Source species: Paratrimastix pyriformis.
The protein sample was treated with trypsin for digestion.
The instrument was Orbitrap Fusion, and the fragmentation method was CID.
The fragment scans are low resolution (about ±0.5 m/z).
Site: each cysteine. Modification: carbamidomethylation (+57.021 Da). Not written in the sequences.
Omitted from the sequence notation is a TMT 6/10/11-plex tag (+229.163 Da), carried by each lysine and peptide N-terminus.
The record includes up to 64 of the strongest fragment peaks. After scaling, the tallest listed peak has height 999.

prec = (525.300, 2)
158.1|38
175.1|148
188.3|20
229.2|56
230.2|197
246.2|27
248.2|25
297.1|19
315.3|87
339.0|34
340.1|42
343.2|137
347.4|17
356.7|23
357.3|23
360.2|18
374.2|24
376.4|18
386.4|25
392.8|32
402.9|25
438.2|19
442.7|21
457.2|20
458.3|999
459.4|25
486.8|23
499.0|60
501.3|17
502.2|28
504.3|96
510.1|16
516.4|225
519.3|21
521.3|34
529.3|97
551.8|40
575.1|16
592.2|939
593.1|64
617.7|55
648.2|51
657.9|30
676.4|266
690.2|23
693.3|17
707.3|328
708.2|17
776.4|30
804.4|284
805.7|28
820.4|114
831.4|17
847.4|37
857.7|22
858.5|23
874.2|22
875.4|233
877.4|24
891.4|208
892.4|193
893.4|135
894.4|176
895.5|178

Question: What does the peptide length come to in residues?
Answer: It contains 7 residues.

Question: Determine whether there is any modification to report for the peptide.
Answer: No modification to report.

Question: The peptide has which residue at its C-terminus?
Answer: Arginine, symbol R.

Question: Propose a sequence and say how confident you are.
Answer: IDAFQAR, 99%

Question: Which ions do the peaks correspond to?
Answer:
ion	m/z
y1	175.1
y2	246.2
y3	374.2
y4	521.3
y5	592.2
y6	707.3
b1	343.2
b2	458.3
b3	529.3
b4	676.4
b5	804.4
b6	875.4
y1-NH3	158.1
y2-NH3	229.2
y4-NH3	504.3
y6-NH3	690.2
a1	315.3
a3	501.3
a5	776.4
a6	847.4
precursor-H2O++	516.4
b2 isotope	459.4
y5 isotope	593.1
y6 isotope	708.2

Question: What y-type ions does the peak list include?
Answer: y1, y2, y3, y4, y5 and y6.

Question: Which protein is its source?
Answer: RhoGEF domain (PAPYR_6273, A0ABQ8UHZ3), residues 93 to 99.

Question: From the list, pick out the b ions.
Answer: b1, b2, b3, b4, b5 and b6.

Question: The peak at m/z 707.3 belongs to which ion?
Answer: m/z 707.3 is y6: the last 6 residues (DAFQAR), charge 1+.